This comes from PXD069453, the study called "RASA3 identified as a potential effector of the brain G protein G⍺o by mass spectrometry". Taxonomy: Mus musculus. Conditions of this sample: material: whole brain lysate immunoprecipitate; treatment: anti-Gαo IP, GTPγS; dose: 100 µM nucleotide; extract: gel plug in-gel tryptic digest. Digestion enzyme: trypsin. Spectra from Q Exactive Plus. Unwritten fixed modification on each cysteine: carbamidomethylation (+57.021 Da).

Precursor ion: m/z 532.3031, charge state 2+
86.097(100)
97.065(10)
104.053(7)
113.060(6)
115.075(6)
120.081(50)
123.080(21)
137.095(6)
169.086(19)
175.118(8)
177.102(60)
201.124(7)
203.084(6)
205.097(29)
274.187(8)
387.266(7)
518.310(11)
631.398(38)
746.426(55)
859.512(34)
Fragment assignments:
86.10 immonium L/I
177.10 a2
746.43 y6
120.08 immonium F
631.40 y5
859.51 y7
205.10 b2
518.31 y4
175.12 y1
274.19 y2
387.27 y3
104.05 immonium M
What it could be:
1) GFLDLMLVR (prob. 0.99)
Formula: C49H82N12O12S; Calculated monoisotopic mass: 1062.5896 Da; Error: +1.9 ppm; Share of listed intensity explained: 84%; Bonds covered: 7 of 8; Protein's organism: Mus musculus; Stretches of unproven order: G1-F2